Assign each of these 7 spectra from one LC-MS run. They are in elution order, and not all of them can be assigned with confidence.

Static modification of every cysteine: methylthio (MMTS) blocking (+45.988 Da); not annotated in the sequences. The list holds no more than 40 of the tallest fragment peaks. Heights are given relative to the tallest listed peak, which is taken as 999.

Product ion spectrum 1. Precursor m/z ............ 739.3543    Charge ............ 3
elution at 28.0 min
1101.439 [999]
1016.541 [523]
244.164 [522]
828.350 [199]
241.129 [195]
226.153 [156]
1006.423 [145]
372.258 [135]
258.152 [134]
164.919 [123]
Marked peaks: 244.164 is y2 +PK; 372.258 is y3 +K; 1016.541 is y9; 258.152 is b2 +TR; 828.350 is b7; 1101.439 is b10 +TGD; 226.153 is y2-H2O; 241.129 is b2-NH3
Matches:
  TRPDNEDTGDVGESENKKPK | 90%
Modifications: none | Source protein: Nucleolar protein 4 (NOP4, P37838) | Location: 632-651 | Residues whose order the peaks leave open: T1-R2, P3-D7, T8-D10, G12-K17, P19-K20

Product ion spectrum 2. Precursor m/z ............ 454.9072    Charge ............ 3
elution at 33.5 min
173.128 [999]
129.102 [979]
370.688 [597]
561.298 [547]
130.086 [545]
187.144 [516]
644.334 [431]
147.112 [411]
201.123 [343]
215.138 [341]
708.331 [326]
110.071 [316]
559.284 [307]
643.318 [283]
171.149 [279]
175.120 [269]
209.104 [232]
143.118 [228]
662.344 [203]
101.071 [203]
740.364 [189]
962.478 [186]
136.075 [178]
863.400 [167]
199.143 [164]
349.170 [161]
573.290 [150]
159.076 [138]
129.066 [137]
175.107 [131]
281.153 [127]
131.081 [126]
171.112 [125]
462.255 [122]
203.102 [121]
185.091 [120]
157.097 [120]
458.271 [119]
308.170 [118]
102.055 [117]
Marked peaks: 147.112 is y1 +K; 863.400 is y7; 962.478 is y8 +V; 203.102 is b2 +TT; 129.102 is y1-H2O; 130.086 is y1-NH3; 185.091 is b2-H2O; 175.107 is a2; 102.055 is immonium E
Matches:
  TTVVVENTKEDK | 90%
Modifications: none | Source protein: Transcription factor tau 138 kDa subunit (TFC3, P34111) | Location: 721-732 | Residues whose order the peaks leave open: E6-D11

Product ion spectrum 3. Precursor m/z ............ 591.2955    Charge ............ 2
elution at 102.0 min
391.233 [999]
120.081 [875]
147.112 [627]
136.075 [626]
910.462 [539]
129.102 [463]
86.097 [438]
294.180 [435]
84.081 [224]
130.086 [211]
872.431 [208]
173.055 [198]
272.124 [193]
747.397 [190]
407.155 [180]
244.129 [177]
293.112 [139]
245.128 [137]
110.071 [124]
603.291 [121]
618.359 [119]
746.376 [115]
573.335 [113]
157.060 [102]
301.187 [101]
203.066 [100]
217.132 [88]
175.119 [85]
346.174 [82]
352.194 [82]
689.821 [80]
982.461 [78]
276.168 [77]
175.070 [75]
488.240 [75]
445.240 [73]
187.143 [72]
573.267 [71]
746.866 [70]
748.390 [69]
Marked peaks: 147.112 is y1 +K; 294.180 is y2 +F; 391.233 is y3 +P; 618.359 is y5 +NI; 747.397 is y6 +E; 910.462 is y7 +Y; 173.055 is b2 +DG; 272.124 is b3 +V; 129.102 is y1-H2O; 130.086 is y1-NH3; 276.168 is y2-H2O; 244.129 is a3; 217.132 is int(PF-CO); 245.128 is int(PF); 293.112 is int(YE); 407.155 is int(YEN); 84.081 is immonium K-NH3; 86.097 is immonium L/I; 120.081 is immonium F; 136.075 is immonium Y
Matches:
  DGVYENIPFK | 99%
Modifications: none | Source protein: Cytochrome c oxidase subunit 8, mitochondrial (COX8, P04039) | Location: 32-41 | Residues whose order the peaks leave open: D1-G2, N6-I7

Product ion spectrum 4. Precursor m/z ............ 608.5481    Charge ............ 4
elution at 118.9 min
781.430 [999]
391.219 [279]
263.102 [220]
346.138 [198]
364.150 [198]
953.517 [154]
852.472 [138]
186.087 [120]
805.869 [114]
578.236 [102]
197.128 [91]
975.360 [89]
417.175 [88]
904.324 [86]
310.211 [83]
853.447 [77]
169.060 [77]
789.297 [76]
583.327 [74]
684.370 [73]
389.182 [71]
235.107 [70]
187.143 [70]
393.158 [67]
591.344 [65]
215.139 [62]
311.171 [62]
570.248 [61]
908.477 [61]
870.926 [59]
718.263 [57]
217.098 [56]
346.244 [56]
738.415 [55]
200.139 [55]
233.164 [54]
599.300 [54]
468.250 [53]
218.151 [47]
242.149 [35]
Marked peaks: 218.151 is y2 +AK; 346.244 is y3 +K; 908.477 is y8; 870.926 is y15++; 186.087 is b2 +GQ; 578.236 is b5 +MNF; 200.139 is y2-H2O; 805.869 is y14-NH3++; 169.060 is b2-NH3
Matches:
  GQMNFILQNYDQAGKDFDKAK | 90%
Modifications: none | Source protein: Mitochondrial import receptor subunit TOM70 (TOM70, P07213) | Location: 404-424 | Residues whose order the peaks leave open: G1-Q2, M3-F5, L7-A13, G14-D18, A20-K21

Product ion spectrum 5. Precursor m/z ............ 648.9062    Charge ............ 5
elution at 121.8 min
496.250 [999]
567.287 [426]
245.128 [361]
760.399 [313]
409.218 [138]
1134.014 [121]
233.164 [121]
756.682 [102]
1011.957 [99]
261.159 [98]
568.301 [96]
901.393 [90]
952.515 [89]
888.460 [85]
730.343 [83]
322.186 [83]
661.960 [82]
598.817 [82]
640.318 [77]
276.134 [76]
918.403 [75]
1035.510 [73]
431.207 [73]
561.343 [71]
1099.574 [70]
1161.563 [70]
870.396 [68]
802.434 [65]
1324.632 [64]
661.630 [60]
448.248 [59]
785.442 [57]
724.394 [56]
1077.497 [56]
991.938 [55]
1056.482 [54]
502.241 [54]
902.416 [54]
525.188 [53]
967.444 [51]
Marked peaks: 322.186 is y2 +FR; 409.218 is y3 +S; 496.250 is y4 +S; 567.287 is y5 +A; 730.343 is y6 +Y; 1161.563 is y10; 1324.632 is y11 +Y; 245.128 is b2 +IM; 233.164 is int(FI-CO); 261.159 is int(FI); 431.207 is int(PFW); 502.241 is int(PFWA)
Matches:
  IMPFWAGAEHHDLHHHYFIGNYASSFR | 90%
Modifications: none | Source protein: C-4 methylsterol oxidase ERG25 (ERG25, P53045) | Location: 248-274 | Residues whose order the peaks leave open: I1-M2, P3-H16, F18-N21, F26-R27

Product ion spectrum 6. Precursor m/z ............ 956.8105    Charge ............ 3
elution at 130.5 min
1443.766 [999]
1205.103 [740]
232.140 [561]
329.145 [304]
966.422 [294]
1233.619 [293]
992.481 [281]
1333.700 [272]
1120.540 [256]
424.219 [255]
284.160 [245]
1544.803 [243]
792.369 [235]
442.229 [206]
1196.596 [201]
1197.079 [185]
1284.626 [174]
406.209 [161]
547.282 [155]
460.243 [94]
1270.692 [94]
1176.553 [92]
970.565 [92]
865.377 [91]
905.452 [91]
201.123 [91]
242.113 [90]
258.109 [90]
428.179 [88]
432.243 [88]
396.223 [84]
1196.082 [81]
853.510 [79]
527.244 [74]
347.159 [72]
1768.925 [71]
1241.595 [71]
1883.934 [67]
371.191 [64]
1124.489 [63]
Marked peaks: 232.140 is y2 +GR; 547.282 is y5 +SLD; 792.369 is y7 +NM; 905.452 is y8 +L; 992.481 is y9 +S; 1120.540 is y10 +Q; 1233.619 is y11 +L; 1443.766 is y13 +PI; 1544.803 is y14 +T; 1768.925 is y16 +SH; 201.123 is b2 +LS; 460.243 is b5 +TSA; 1205.103 is b23++; 284.160 is b3-H2O; 371.191 is b4-H2O; 442.229 is b5-H2O; 1196.082 is b23-H2O++; 1196.596 is b23-NH3++; 432.243 is a5; 428.179 is int(PSEN); 527.244 is int(PSENV)
Matches:
  LSTSAPSENVNSHTPILQSLNMSLDGR | 99%
Modifications: none | Source protein: Arrestin-related trafficking adapter 6 (ALY1, P36117) | Location: 754-780 | Residues whose order the peaks leave open: L1-S2, T3-A5, P6-N11, S12-H13, P15-I16, N21-M22, L24-D25, G26-R27

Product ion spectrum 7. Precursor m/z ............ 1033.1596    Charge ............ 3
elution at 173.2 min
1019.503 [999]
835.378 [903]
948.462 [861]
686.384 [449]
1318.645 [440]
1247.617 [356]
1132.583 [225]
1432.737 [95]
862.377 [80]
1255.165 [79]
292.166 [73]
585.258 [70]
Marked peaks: 686.384 is y6; 835.378 is y7 +C; 948.462 is y8 +L; 1019.503 is y9 +A; 1132.583 is y10 +I; 1247.617 is y11 +D; 1318.645 is y12 +A; 292.166 is b2 +YK
Matches:
  YKNSVYMGSAAM(+15.99)AEFLADIALCPLEATR | 50%
  YKNSVYM(+15.99)GSAAMAEFLADIALCPLEATR | 40%
Source protein: Mitochondrial phosphate carrier protein (MIR1, P23641) | Location: 113-140

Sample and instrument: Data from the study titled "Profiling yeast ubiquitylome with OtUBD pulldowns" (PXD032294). In terms of species, the sample is from Saccharomyces cerevisiae. Sample conditions: material: whole cell lysate, affinity pulldown eluate; medium: YPD; time: mid-exponential phase. Cleavage enzyme: trypsin. The measurements were made on Q Exactive.